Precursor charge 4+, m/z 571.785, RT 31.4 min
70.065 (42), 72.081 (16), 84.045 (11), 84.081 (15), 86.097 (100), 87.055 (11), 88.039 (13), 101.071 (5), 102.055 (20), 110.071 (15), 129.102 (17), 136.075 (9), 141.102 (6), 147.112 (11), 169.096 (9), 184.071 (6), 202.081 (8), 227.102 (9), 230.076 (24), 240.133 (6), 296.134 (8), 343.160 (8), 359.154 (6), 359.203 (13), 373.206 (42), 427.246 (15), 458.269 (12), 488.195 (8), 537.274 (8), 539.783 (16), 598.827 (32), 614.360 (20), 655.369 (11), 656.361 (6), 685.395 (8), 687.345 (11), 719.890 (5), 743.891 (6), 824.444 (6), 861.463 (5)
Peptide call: KKDDDDEEIGGPKEELIPEK
Conf.: 90%
Molecular formula: C97H158N24O39
Theoretical neutral mass: 2283.1118 Da
Explained intensity: 57%
Backbone bonds with an ion: 7 of 19
Source protein: N-alpha-acetyltransferase 15, NatA auxiliary subunit (NAA15, Q9BXJ9)
Neutral mass: 2283.111 Da
Peak assignments: 147.112 [y1+] | 373.206 [y3+] | 598.827 [y11++] | 655.369 [y12++] | 719.890 [y13++] | 129.102 [b2++] | 359.154 [b6++] | 488.195 [b8++] | 227.102 [int. PE] | 70.065 [imm. P] | 84.045 [imm. E-H2O] | 84.081 [imm. K-NH3] | 86.097 [imm. L/I] | 88.039 [imm. D] | 102.055 [imm. E]

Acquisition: organism=Homo sapiens. Protease: trypsin. The spectra were recorded with HCD fragmentation.